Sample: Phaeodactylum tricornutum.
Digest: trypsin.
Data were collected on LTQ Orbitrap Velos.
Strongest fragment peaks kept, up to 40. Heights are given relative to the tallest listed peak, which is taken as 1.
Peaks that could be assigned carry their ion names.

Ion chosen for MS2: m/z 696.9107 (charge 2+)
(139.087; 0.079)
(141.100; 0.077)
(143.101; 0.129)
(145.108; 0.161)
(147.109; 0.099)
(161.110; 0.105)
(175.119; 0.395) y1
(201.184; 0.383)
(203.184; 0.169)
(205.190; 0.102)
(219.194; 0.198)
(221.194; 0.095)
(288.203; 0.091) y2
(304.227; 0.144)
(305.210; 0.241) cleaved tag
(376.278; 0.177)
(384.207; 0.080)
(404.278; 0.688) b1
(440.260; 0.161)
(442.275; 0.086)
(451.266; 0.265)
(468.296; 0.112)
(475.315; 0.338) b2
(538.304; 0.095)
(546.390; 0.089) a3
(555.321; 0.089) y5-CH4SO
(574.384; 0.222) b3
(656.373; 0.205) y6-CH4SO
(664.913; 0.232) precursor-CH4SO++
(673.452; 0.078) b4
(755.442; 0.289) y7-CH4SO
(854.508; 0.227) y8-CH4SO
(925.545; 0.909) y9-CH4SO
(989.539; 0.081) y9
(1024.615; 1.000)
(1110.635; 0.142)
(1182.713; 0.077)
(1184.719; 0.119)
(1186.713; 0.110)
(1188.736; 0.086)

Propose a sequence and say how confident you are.
#1 [iTRAQ8plex]-VAVVTSPM[Oxidation]IR: 0.99

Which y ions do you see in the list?
y1, y2 and y9.

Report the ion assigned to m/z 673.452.
The ion observed at m/z 673.452 is b4. It represents the first 4 residues (VAVV), charge 1+.

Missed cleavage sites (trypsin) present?
None were missed.

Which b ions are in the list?
b1, b2, b3 and b4.